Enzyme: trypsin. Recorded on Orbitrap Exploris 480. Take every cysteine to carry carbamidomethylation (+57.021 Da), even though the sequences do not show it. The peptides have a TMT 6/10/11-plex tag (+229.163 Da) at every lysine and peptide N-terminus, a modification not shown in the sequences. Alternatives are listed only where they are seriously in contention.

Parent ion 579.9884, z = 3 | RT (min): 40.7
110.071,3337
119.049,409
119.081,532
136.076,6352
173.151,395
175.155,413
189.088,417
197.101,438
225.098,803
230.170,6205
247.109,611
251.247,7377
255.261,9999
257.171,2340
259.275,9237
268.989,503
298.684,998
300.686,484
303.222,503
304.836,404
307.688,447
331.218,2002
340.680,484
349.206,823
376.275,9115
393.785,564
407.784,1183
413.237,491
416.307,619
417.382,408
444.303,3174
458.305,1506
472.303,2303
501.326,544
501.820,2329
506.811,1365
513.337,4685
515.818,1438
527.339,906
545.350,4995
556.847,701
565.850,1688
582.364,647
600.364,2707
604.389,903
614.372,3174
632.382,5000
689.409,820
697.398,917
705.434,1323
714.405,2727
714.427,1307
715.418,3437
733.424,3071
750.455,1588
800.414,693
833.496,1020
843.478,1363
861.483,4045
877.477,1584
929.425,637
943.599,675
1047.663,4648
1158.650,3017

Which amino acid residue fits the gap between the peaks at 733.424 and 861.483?
The two peaks differ by 128.059; this matches glutamine (Q), residue mass 128.059.

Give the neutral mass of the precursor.
A neutral mass of 1736.943 Da follows from (m/z − 1.00728) × 3.

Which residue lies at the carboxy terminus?
Lysine, symbol K.

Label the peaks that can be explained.
immonium H 110.071 | immonium Y 136.076 | int(TS) 189.088 | int(SH-CO) 197.101 | int(SH) 225.098 | intact tag 230.170 | y2++ 257.171 | y3++ 300.686 | a1 303.222 | b1 331.218 | y1 376.275 | a2 416.307 | b2 444.303 | y2 513.337 | b3-H2O 527.339 | b3 545.350 | y3-H2O 582.364 | y3 600.364 | a4 604.389 | b4-H2O 614.372 | b4 632.382 | a5 705.434 | y4 714.405 | b5-H2O 715.418 | b5 733.424 | a6 833.496 | b6-H2O 843.478 | b6 861.483 | y5 877.477

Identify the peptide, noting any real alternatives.
TLTSTQYNSHK (high)